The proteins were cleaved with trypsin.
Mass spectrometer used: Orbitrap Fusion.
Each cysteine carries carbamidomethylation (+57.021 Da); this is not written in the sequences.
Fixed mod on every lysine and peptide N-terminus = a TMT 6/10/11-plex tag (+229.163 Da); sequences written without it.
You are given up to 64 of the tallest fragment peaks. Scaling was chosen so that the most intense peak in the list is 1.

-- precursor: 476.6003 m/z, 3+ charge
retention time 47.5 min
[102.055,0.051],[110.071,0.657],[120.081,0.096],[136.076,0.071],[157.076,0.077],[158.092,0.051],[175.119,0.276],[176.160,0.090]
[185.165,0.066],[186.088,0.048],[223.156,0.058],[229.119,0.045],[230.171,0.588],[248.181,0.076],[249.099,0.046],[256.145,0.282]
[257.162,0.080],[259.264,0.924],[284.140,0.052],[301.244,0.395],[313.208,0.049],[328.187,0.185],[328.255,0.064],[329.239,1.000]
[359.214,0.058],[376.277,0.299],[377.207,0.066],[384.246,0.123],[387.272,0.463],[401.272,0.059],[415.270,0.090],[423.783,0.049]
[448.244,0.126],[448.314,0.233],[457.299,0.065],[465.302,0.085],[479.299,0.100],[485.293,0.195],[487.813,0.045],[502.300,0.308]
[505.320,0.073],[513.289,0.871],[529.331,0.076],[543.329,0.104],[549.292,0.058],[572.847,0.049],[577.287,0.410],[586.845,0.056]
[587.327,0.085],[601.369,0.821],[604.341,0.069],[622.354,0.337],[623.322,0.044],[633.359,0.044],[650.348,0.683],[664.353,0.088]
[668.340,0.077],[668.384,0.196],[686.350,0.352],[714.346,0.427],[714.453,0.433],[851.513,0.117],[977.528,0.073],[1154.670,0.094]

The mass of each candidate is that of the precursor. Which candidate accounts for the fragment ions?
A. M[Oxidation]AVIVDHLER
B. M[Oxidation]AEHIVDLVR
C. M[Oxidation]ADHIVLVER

Candidate B: M[Oxidation]AEHIVDLVR.

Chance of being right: 99%
Assignments: 175.119 is y1; 387.272 is y3; 502.300 is y4; 601.369 is y5; 714.453 is y6; 851.513 is y7; 377.207 is b1; 448.244 is b2; 577.287 is b3; 714.346 is b4; 158.092 is y1-NH3; 257.162 is y2-NH3; 384.246 is b2-CH4SO; 513.289 is b3-CH4SO; 650.348 is b4-CH4SO; 977.528 is b7-CH4SO; 549.292 is a3; 686.350 is a4; 328.187 is internal IVD; 102.055 is immonium E; 110.071 is immonium H; 230.171 is cleaved tag